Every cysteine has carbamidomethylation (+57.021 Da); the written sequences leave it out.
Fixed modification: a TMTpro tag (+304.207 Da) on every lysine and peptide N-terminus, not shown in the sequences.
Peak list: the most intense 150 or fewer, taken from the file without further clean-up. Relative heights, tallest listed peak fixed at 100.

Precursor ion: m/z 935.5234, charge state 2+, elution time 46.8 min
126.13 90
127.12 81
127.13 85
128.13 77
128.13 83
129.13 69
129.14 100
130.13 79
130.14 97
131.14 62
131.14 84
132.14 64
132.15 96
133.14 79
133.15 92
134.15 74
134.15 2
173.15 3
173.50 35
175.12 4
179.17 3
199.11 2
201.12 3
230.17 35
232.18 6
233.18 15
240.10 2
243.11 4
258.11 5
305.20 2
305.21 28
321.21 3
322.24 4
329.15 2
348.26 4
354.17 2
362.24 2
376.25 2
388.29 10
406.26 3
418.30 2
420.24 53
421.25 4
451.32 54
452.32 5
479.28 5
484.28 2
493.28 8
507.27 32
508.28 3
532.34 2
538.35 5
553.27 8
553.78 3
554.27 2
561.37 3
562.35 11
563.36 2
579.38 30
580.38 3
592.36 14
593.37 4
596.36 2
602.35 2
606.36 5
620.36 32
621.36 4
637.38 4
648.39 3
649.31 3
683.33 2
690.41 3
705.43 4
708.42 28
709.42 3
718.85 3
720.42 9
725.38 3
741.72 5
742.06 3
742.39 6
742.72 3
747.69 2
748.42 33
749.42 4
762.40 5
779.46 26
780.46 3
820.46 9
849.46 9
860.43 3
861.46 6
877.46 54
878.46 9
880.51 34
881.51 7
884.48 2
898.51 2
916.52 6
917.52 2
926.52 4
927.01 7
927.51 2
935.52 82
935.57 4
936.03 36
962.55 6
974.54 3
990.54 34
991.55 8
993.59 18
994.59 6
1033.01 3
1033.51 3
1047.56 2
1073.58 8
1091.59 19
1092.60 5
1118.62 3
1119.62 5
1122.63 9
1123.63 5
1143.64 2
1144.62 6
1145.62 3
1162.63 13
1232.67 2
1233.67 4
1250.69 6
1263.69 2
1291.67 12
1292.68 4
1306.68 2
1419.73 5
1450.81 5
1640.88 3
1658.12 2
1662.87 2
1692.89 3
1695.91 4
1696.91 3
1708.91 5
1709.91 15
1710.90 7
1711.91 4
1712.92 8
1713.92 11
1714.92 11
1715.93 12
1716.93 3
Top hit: DSLQELTAEQK
How sure: confident
Could also be: -
Modifications: only the fixed ones
Chemical formula: C68[13C]14H138N16[15N]4O28
Calculated mass: 1869.0341 Da
Error: -1.0 ppm
Bond coverage: 10 of 10
Protein match: Nuclear pore complex protein Nup88 (Nup88, O08658)
Observed mass: 1869.032 Da
Assignments:
- reporter, 126.13
- reporter, 127.12
- reporter, 127.13
- reporter, 128.13
- reporter, 128.13
- reporter, 129.13
- reporter, 129.14
- reporter, 130.13
- reporter, 130.14
- reporter, 131.14
- reporter, 131.14
- reporter, 132.14
- reporter, 132.15
- reporter, 133.14
- reporter, 133.15
- reporter, 134.15
- reporter, 134.15
- internal SL, 201.12
- internal QE-H2O, 240.10
- internal QE, 258.11
- intact tag, 305.21
- internal AEQ, 329.15
- b1, 420.24
- b1 iso1, 421.25
- y1, 451.32
- y1 iso1, 452.32
- a2, 479.28
- internal LQEL, 484.28
- b2, 507.27
- b2 iso1, 508.28
- y2-H2O, 561.37
- y2-NH3, 562.35
- y2-NH3 iso1, 563.36
- y2, 579.38
- y2 iso1, 580.38
- a3, 592.36
- a3 iso1, 593.37
- b3-H2O, 602.35
- b3, 620.36
- b3 iso1, 621.36
- y3-H2O, 690.41
- y3, 708.42
- y3 iso1, 709.42
- a4, 720.42
- b4, 748.42
- b4 iso1, 749.42
- y4, 779.46
- y4 iso1, 780.46
- a5, 849.46
- b5-NH3, 860.43
- b5, 877.46
- b5 iso1, 878.46
- y5, 880.51
- y5 iso1, 881.51
- precursor-H2O 2+, 926.52
- precursor-NH3 2+, 927.01
- precursor-NH3 2+ iso1, 927.51
- precursor 2+, 935.52
- precursor 2+ iso1, 936.03
- a6, 962.55
- b6, 990.54
- b6 iso1, 991.55
- y6, 993.59
- y6 iso1, 994.59
- b7-H2O, 1073.58
- b7, 1091.59
- b7 iso1, 1092.60
- y7, 1122.63
- y7 iso1, 1123.63
- b8-H2O, 1144.62
- b8-H2O iso1, 1145.62
- b8, 1162.63
- y8-H2O, 1232.67
- y8-NH3, 1233.67
- y8, 1250.69
- b9, 1291.67
- b9 iso1, 1292.68
- b10, 1419.73
- y10, 1450.81

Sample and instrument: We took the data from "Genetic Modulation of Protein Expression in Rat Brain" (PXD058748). Biological source: Rattus norvegicus. Protein digestion was performed with trypsin. The spectra come from Orbitrap Fusion, and fragmentation was by HCD.